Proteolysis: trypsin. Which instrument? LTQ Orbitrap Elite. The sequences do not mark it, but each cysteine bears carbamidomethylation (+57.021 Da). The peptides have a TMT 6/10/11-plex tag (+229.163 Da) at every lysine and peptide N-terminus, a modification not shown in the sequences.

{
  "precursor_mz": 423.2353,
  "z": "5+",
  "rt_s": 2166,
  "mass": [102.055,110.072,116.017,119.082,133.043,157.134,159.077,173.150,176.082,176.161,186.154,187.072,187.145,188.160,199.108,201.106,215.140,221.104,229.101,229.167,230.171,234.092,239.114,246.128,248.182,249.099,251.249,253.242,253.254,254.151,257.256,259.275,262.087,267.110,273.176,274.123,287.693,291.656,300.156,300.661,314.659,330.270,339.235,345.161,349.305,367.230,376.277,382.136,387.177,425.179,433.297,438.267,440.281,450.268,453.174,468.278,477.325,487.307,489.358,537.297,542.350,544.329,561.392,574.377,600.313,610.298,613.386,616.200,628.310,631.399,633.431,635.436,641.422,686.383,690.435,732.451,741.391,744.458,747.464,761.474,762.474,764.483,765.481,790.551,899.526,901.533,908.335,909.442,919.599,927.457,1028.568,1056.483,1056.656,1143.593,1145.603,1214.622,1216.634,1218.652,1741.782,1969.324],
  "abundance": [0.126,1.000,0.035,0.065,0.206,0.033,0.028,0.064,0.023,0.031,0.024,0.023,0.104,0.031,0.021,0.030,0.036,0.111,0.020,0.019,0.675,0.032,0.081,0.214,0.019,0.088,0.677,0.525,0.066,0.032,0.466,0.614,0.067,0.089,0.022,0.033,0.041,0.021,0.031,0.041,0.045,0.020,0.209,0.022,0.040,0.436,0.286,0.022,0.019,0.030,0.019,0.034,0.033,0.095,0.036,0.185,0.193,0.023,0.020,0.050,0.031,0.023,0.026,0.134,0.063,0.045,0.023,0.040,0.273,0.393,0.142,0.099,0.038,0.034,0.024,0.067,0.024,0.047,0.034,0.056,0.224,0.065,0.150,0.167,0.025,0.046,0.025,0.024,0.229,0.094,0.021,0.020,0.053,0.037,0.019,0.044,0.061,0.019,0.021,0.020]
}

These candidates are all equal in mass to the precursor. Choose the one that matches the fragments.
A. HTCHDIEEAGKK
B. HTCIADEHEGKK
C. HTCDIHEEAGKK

Best fit: B
b and y ions that find a matching peak: 6 for A, 11 for B and 6 for C.

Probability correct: 99%
Explained peaks: 376.28 (y1 +K), 790.55 (y3 +GK), 919.60 (y4 +E), 1056.66 (y5 +H), 686.38 (y8^2+ +ADE), 367.23 (b1 +H), 468.28 (b2 +T), 628.31 (b3 +C), 314.66 (b3^2+), 741.39 (b4 +I), 927.46 (b6 +AD), 450.27 (b2-H2O), 610.30 (b3-H2O), 909.44 (b6-H2O), 339.24 (a1), 440.28 (a2), 600.31 (a3), 300.16 (internal-IAD), 345.16 (internal-CIA), 382.14 (internal-DEH), 453.17 (internal-ADEH), 544.33 (internal-EGK), 102.06 (E immonium), 110.07 (H immonium), 133.04 (C(cam) immonium), 230.17 (cleaved tag)